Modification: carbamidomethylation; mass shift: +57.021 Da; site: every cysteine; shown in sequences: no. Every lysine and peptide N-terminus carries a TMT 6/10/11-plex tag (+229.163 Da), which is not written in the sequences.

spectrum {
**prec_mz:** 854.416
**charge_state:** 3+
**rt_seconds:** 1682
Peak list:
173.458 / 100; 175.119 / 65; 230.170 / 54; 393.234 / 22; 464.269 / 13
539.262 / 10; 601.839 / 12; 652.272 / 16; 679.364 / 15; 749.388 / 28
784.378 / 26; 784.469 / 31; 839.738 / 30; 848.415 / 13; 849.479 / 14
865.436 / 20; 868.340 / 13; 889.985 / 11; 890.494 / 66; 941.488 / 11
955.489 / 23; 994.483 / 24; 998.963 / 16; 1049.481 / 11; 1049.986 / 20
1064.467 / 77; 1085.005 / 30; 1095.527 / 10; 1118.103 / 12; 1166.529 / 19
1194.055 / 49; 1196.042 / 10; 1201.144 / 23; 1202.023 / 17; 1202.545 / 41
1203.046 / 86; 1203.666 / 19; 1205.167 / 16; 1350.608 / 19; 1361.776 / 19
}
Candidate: YATGGWETVFRPVSETCTDR
Confidence: 99%
Monoisotopic mass: 2560.2219 Da | Intensity explained: 54% | Backbone bonds with an ion: 11 of 19 | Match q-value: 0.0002 | Protein match: Alpha-(1,6)-fucosyltransferase (FUT8, Q9BYC5) | Organism: Homo sapiens | Observed mass: 2560.226 Da | Order not fixed by the main ion series: V9-R11, P12-V13, S14-E15, T16-D19
Assignments: 175.119 -> y1, 230.170 -> intact tag, 393.234 -> b1, 464.269 -> b2, 652.272 -> y5, 679.364 -> b5, 749.388 -> b11^2, 784.378 -> y13^2, 848.415 -> parent-H2O^3, 865.436 -> b6, 868.340 -> y7, 955.489 -> b15^2, 994.483 -> b7, 998.963 -> y17^2, 1049.481 -> y18^2, 1049.986 -> y18^2 13C, 1064.467 -> y9, 1085.005 -> y19^2, 1095.527 -> b8, 1194.055 -> b19^2, 1202.545 -> y10-H2O, 1350.608 -> y11-NH3

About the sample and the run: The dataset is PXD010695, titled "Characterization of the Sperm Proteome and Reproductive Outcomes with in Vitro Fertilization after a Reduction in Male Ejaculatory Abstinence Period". In terms of species, the sample is from Homo sapiens. Conditions of this sample: material: sperm from semen; clinical group: normal. Cleaved with trypsin. Acquisition details: instrument Orbitrap Fusion, fragmentation HCD.